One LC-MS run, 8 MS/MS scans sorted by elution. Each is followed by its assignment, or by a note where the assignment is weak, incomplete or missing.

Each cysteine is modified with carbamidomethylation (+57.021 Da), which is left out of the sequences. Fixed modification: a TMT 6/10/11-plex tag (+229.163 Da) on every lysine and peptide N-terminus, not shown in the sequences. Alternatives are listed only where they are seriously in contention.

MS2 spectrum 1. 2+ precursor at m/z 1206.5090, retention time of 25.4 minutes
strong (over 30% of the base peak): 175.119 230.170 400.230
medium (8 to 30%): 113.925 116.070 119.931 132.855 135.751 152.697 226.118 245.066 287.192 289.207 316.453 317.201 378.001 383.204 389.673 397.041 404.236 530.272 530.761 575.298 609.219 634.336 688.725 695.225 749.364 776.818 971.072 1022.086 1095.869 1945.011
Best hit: SSGNSSSSGSGSGSTSAGSSS[Phospho]PGAR
How sure: long shot
Other possibilities: SSGNSSS[Phospho]SGSGSGSTSAGSSSPGAR [long shot]; SSGNSSSS[Phospho]GSGSGSTSAGSSSPGAR [long shot]; SSGNSSSSGS[Phospho]GSGSTSAGSSSPGAR [long shot]
Localization is not certain.
Measured neutral mass: 2411.003 Da
Fragment matches for the first candidate: 175.119 y(1), 226.118 internal-PGA, 230.170 cleaved tag, 289.207 a(1), 317.201 b(1), 383.204 y(4)-NH3, 400.230 y(4), 404.236 b(2), 575.298 b(4), 749.364 b(6)

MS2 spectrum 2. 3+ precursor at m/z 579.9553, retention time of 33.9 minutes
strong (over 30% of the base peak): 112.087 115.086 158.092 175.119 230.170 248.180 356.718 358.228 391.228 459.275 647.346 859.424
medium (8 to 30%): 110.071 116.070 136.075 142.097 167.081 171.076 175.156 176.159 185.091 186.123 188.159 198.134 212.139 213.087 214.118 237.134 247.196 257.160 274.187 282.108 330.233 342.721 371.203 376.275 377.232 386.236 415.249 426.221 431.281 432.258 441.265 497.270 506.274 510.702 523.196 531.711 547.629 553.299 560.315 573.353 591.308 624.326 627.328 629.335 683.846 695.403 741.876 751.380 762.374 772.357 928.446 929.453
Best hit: QTPRS[Phospho]PDSTANVR
How sure: likely
Other possibilities: QT[Phospho]PRSPDSTANVR [long shot]
Localization is not certain.
Measured neutral mass: 1736.844 Da
Fragment matches for the first candidate: 112.087 immonium R-NH3, 158.092 y(1)-NH3, 175.119 y(1), 185.091 internal-PD-CO, 186.123 internal-NV-CO, 213.087 internal-PD, 214.118 internal-NV, 230.170 cleaved tag, 257.160 y(2)-NH3, 274.187 y(2), 330.233 a(1), 356.718 b(4)++, 358.228 b(1), 371.203 y(3)-NH3, 391.228 b(5)-H3PO4++, 431.281 a(2), 441.265 b(2)-H2O, 459.275 b(2), 497.270 b(7)-H3PO4++, 560.315 y(5), 591.308 b(9)-H3PO4++, 629.335 y(6)-H2O, 647.346 y(6), 683.846 b(11)-H3PO4++, 695.403 b(4)-NH3, 762.374 y(7), 859.424 y(8), 928.446 y(9)-H3PO4, 929.453 y(9)-H3PO4 13C

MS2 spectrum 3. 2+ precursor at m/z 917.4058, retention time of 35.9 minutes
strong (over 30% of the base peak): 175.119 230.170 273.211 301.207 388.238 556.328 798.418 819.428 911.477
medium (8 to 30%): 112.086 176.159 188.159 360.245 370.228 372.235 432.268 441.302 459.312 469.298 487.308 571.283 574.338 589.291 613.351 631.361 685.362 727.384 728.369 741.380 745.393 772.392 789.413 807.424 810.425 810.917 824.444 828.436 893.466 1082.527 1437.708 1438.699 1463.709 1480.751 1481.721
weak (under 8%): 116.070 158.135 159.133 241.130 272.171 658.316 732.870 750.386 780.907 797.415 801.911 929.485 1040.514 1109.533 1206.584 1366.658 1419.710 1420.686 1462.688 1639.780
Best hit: ASVSGPNS[Phospho]PS[Phospho]ETRR
How sure: toss-up
Other possibilities: ASVS[Phospho]GPNS[Phospho]PSETRR [long shot]; ASVSGPNS[Phospho]PSET[Phospho]RR [long shot]
Localization is not certain.
Measured neutral mass: 1832.797 Da
Fragment matches for the first candidate: 112.086 immonium R-NH3, 175.119 y(1), 230.170 cleaved tag, 273.211 a(1), 301.207 b(1), 360.245 a(2), 370.228 b(2)-H2O, 388.238 b(2), 432.268 y(3), 459.312 a(3), 469.298 b(3)-H2O, 487.308 b(3), 556.328 b(4)-H2O, 574.338 b(4), 613.351 b(5)-H2O, 631.361 b(5), 727.384 y(6)-H3PO4, 824.444 b(7)-H2O, 911.477 b(8)-H3PO4

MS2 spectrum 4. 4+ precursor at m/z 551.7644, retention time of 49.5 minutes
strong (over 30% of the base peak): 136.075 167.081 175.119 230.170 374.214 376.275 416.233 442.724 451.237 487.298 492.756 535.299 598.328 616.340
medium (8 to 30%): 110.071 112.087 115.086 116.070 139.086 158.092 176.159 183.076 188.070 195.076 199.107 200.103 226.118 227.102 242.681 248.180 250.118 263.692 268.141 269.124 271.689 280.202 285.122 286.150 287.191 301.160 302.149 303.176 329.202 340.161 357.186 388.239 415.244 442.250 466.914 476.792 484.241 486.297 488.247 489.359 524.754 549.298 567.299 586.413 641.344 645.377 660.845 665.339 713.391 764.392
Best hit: RRDEDM[Oxidation]LYS[Phospho]PELAQR
How sure: near certain
Elemental formula: C86[13C]4H148N26[15N]O33PS; Measured neutral mass: 2203.028 Da; Residues whose order the peaks leave open: R1-R2, E4-D5, L7-S9
Fragment matches: 112.087 immonium R-NH3, 136.075 immonium Y, 158.092 y(1)-NH3, 175.119 y(1), 199.107 internal-PE-CO, 200.103 internal-AQ, 227.102 internal-PE, 230.170 cleaved tag, 271.689 b(2)++, 286.150 y(2)-NH3, 301.160 b(5)+++, 303.176 y(2), 329.202 b(3)++, 357.186 y(3)-NH3, 374.214 y(3), 442.724 b(5)-NH3++, 451.237 b(5)++, 487.298 y(4), 524.754 b(6)++, 598.328 y(5)-H2O, 616.340 y(5), 713.391 y(6)

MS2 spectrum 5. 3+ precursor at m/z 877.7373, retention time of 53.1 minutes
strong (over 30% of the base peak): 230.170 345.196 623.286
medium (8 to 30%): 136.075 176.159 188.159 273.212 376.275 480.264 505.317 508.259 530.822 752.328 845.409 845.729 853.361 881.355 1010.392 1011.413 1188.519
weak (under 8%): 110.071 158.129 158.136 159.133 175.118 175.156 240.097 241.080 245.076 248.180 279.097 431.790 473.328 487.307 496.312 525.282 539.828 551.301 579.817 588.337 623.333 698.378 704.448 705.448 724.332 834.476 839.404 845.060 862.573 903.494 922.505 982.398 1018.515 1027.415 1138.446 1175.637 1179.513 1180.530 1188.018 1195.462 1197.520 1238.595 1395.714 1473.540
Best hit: DYDEEEQGYDS[Phospho]EKEK
How sure: near certain
Elemental formula: C101[13C]12H171N21[15N]3O45P; Measured neutral mass: 2630.190 Da; Residues whose order the peaks leave open: E5-D10
Fragment matches: 136.075 immonium Y, 230.170 cleaved tag, 345.196 b(1), 376.275 y(1), 431.790 y(3)++, 480.264 a(2), 487.307 y(2)-H2O, 496.312 y(4)++, 505.317 y(2), 508.259 b(2), 530.822 y(5)-H3PO4++, 579.817 y(5)++, 588.337 y(6)-H3PO4++, 623.286 b(3), 698.378 y(8)-H3PO4++, 724.332 a(4), 752.328 b(4), 862.573 y(3)

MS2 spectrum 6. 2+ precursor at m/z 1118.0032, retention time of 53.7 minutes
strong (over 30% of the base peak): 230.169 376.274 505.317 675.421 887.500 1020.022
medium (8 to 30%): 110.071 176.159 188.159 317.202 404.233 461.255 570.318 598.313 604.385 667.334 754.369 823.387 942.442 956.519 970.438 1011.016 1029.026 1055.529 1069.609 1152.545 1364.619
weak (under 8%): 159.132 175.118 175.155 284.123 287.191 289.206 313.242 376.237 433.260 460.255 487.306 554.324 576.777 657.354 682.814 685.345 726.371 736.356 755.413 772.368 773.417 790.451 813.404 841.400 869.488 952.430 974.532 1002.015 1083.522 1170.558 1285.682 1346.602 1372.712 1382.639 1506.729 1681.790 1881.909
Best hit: SSGHS[Phospho]SSELS[Phospho]PDAVEK
How sure: toss-up
Other possibilities: SSGHSS[Phospho]SELS[Phospho]PDAVEK [toss-up]; SSGHSSS[Phospho]ELS[Phospho]PDAVEK [long shot]
Localization is not certain.
Measured neutral mass: 2233.992 Da
Fragment matches for the first candidate: 110.071 immonium H, 230.169 cleaved tag, 284.123 internal-PDA, 289.206 a(1), 317.202 b(1), 376.237 a(2), 376.274 y(1), 404.233 b(2), 433.260 a(3), 461.255 b(3), 487.306 y(2)-H2O, 505.317 y(2), 570.318 a(4), 598.313 b(4), 604.385 y(3), 667.334 b(5)-H3PO4, 675.421 y(4), 754.369 b(6)-H3PO4, 773.417 y(5)-NH3, 790.451 y(5), 841.400 b(7)-H3PO4, 869.488 y(6)-H2O, 887.500 y(6), 956.519 y(7)-H3PO4, 970.438 b(8)-H3PO4, 1069.609 y(8)-H3PO4, 1083.522 b(9)-H3PO4, 1285.682 y(10)-H3PO4, 1372.712 y(11)-H3PO4

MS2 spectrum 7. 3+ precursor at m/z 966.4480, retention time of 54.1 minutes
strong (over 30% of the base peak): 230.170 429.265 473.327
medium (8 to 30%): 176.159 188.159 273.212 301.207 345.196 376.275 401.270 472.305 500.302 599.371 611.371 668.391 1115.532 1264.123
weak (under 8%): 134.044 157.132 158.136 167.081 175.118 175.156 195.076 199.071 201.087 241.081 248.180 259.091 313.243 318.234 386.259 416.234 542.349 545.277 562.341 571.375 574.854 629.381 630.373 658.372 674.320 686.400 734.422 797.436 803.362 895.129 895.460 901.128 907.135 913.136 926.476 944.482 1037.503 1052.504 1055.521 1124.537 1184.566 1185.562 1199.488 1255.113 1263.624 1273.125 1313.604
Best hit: AQAVS[Phospho]EEEEEEEGKSSS[Phospho]PK
How sure: very likely
Other possibilities: AQAVS[Phospho]EEEEEEEGKSS[Phospho]SPK [long shot]
Localization is not certain.
Elemental formula: C106[13C]12H194N25[15N]3O51P2; Measured neutral mass: 2896.322 Da; Residues whose order the peaks leave open: S5-S17
Fragment matches for the first candidate: 230.170 cleaved tag, 241.081 internal-EE-H2O, 259.091 internal-EE, 273.212 a(1), 301.207 b(1), 376.275 y(1), 401.270 a(2), 429.265 b(2), 472.305 a(3), 473.327 y(2), 500.302 b(3), 542.349 y(3)-H3PO4, 571.375 a(4), 599.371 b(4), 629.381 y(4)-H3PO4, 630.373 y(8)-H3PO4++, 668.391 b(5)-H3PO4, 797.436 b(6)-H3PO4, 926.476 b(7)-H3PO4, 1055.521 b(8)-H3PO4, 1184.566 b(9)-H3PO4, 1185.562 b(9)-H3PO4 13C, 1313.604 b(10)-H3PO4

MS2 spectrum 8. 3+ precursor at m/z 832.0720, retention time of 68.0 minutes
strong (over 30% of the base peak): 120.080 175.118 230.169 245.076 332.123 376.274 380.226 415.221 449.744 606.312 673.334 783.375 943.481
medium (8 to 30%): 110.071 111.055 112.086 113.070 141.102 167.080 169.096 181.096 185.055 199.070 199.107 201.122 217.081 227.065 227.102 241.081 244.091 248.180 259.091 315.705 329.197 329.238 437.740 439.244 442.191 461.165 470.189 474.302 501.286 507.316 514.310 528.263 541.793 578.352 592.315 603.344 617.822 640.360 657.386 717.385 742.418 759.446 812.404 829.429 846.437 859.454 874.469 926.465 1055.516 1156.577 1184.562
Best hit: VGDGDLS[Phospho]AEEIPENEVSLRR
How sure: very likely
Elemental formula: C98[13C]4H170N28[15N]O41P; Measured neutral mass: 2493.194 Da; Residues whose order the peaks leave open: G2-D3, G4-D5, L6-N14, V16-R19
Fragment matches: 112.086 immonium R-NH3, 175.118 y(1), 230.169 cleaved tag, 315.705 y(5)++, 329.238 b(1), 380.226 y(6)++, 470.189 internal-PENE, 501.286 b(3), 514.310 y(4)-NH3, 673.334 b(5), 742.418 y(6)-NH3, 759.446 y(6), 1055.516 b(9)-H3PO4, 1184.562 b(10)-H3PO4

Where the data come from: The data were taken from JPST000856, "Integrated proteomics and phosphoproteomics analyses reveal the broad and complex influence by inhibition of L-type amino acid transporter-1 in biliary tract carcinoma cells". Sampled organism(s): Homo sapiens. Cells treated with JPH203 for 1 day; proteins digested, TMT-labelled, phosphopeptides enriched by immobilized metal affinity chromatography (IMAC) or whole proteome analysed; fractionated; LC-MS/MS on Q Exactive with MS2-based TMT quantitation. Sample conditions: strain: KKU-100; material: biliary tract cancer cells; extract: IMAC phosphopeptide enrichment. Peptides were produced with trypsin as the protease. Instrument of acquisition: Q Exactive.